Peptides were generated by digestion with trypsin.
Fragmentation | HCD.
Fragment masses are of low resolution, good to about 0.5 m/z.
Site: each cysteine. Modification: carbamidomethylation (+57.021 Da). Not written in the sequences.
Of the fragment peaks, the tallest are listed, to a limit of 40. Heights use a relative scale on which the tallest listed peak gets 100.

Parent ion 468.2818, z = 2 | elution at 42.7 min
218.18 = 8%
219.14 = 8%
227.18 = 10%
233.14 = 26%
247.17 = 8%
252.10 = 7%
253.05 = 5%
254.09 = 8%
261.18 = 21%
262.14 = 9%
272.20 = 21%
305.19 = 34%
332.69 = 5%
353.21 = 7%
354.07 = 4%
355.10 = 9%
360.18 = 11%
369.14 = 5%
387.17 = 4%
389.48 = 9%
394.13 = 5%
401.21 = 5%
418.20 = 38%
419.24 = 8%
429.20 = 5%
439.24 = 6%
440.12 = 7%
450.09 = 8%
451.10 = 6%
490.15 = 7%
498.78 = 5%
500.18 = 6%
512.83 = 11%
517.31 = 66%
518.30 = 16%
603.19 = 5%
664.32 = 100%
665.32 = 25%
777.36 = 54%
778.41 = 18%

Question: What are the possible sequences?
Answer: SALFVLSAK
Conf.: 0.99

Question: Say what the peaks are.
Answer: y2 at 218.18, b3-H2O at 254.09, b3 at 272.20, y3 at 305.19, y6^2 at 332.69, y7^2 at 389.48, y4 at 418.20, b4 at 419.24, y5 at 517.31, b5 at 518.30, y6 at 664.32, y6 iso1 at 665.32, y7 at 777.36, y7 iso1 at 778.41

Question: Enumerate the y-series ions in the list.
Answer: y2, y3, y4, y5, y6 and y7.

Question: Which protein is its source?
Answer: Polyketide synthase PksL (pksL, Q05470), residues 3310 to 3318.

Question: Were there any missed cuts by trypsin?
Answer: It has none.

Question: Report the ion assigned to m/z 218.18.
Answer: The signal at m/z 218.18 is annotated y2: the last 2 residues (AK), charge 1+.